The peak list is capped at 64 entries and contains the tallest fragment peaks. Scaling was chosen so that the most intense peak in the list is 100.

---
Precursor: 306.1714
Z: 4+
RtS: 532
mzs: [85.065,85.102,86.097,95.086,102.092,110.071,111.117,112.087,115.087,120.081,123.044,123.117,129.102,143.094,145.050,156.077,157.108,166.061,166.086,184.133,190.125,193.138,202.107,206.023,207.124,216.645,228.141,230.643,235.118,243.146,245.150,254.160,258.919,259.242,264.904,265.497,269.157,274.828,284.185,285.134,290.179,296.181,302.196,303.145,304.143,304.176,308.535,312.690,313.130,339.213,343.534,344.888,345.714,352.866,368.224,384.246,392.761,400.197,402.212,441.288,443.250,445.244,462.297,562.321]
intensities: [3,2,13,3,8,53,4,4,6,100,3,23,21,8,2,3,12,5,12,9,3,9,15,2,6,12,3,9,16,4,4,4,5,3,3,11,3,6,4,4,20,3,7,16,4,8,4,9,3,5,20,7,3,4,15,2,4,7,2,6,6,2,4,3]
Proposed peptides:
1. RRFFKSPHF (confidence 0.99)
Matched intensity: 48% | Bonds covered: 7 of 8 | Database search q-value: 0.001 | Protein: Protein DENND6B (DENND6B, Q8NEG7) | Location: 486-494 | Order not fixed by the main ion series: none
Ion assignments: y1 = 166.086, y2 = 303.145, y3 = 400.197, b2++ = 157.108, b3++ = 230.643, b4++ = 304.176, b5++ = 368.224, b6+++ = 274.828, b8+++ = 352.866, y2-H2O = 285.134, b2-NH3 = 296.181, b3-NH3 = 443.250, internal PH-CO = 207.124, internal PH = 235.118, imm(H) = 110.071, imm(R-NH3) = 112.087, imm(F) = 120.081

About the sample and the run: Origin (species): Homo sapiens. Tissue pulverised and lysed; HLA class I complexes immunopurified with W6/32 antibody on Protein G; peptides eluted in 10% acetic acid; offline RP-HPLC into 11 pooled fractions; nano LC-MS/MS on Q Exactive, label-free. Experimental condition: material: kidney tumour tissue; clinical group: renal cell carcinoma; extract: HLA class I immunopeptides (W6/32 immunoprecipitation); fraction: 3. Undigested sample; no protease applied. Data were collected on Q Exactive HF.